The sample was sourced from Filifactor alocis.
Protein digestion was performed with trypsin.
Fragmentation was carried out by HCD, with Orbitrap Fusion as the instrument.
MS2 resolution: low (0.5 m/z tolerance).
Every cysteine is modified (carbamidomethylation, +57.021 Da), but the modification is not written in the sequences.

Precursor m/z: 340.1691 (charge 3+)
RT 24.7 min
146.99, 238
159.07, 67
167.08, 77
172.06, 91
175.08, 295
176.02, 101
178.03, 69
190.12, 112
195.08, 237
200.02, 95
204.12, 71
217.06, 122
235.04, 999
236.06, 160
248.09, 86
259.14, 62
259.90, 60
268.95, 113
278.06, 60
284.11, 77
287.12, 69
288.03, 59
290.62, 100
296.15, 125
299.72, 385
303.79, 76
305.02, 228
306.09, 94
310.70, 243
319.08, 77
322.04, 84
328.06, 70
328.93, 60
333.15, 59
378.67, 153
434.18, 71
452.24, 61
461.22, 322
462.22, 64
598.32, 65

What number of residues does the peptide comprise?
Length: 10 residues.

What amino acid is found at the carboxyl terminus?
That is lysine (K).

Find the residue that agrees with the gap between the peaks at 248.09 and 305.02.
Gap of 56.93 observed, consistent with residue mass 57.02 for glycine (G).

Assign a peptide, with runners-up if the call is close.
1. DFTGHGVGTK (99%)

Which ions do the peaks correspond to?
146.99 y1 | 248.09 y2 | 305.02 y3 | 461.22 y5 | 598.32 y6 | 299.72 y6++ | 328.06 y7++ | 378.67 y8++ | 452.24 y9++ | 287.12 y3-H2O | 235.04 a2 | 462.22 y5 M+1